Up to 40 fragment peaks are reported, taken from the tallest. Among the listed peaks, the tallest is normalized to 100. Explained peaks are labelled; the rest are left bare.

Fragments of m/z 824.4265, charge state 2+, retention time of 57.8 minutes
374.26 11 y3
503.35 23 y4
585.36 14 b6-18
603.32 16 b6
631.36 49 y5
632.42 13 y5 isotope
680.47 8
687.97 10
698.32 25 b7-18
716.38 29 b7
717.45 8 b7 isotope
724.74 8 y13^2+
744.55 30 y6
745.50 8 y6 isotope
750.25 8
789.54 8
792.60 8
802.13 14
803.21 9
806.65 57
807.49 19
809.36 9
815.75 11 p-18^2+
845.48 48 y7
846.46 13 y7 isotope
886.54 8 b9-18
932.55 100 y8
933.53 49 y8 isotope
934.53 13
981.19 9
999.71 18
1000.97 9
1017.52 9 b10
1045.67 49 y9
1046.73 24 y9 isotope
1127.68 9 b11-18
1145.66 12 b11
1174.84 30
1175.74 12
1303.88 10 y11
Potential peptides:
  LSGSEELSTLQENIK	high
PTMs: none
Calculated mass: 1646.8363 Da
Precursor error: +1.3 ppm
Matched intensity: 70%
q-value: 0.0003
Protein match: Chromosome partition protein Smc (smc, A0AB74R098)
Protein's organism: Clostridioides difficile
Precursor neutral mass: 1646.838 Da
Residues the ladder does not order: L1-S2, G3-S4, N13-K15

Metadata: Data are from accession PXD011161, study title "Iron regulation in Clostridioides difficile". The specimen is from Clostridioides difficile 050-P50-2011. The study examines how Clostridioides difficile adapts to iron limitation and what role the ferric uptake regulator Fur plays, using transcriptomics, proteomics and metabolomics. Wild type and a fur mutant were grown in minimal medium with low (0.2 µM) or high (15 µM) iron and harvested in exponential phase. For digestion, trypsin was used. Instrument used: LTQ Orbitrap Elite. Fragmentation used: CID. The fragment scans are low resolution (about ±0.5 m/z).